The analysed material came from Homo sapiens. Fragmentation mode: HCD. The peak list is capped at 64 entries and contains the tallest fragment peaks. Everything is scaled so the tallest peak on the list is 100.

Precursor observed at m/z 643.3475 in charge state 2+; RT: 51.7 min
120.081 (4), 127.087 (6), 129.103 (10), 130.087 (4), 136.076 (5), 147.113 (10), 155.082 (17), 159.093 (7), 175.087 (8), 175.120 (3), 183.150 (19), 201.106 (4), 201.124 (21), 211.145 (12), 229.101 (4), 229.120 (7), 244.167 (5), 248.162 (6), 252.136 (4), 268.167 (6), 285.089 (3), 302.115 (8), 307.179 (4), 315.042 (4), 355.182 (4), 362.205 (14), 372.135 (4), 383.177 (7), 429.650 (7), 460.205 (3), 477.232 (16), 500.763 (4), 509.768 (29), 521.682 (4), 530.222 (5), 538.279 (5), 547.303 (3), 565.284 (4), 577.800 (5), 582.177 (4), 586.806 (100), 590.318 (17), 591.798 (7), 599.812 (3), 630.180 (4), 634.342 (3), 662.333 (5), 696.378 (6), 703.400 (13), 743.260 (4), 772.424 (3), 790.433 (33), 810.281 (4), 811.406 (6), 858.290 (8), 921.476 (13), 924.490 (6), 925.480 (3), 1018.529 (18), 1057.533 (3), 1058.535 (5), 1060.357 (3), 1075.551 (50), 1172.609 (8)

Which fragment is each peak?
147.113 = y1+, 248.162 = y2+, 362.205 = y3+, 477.232 = y4+, 590.318 = y5+, 703.400 = y6+, 790.433 = y7+, 921.476 = y8+, 1018.529 = y9+, 509.768 = y9++, 1075.551 = y10+, 538.279 = y10++, 1172.609 = y11+, 586.806 = y11++, 211.145 = b2+, 268.167 = b3+, 696.378 = b7+, 924.490 = b9+, 129.103 = y1-H2O+, 130.087 = y1-NH3+, 460.205 = y4-NH3+, 772.424 = y7-H2O+, 500.763 = y9-H2O++, 1057.533 = y10-H2O+, 577.800 = y11-H2O++, 565.284 = b6-H2O+, 183.150 = a2+, 634.342 = p-H2O++, 127.087 = int PG-CO, 155.082 = int PG, 201.106 = int PM-CO, 201.124 = int SL, 229.101 = int PM, 229.120 = int ID, 252.136 = int PGP, 383.177 = int PGPM

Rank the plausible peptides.
1. LPGPMSLIDNTK (confidence 99%)

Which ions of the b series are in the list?
b2, b3, b7 and b9.

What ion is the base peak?
m/z 586.806 represents y11++, namely the last 11 residues (PGPMSLIDNTK), charge 2+.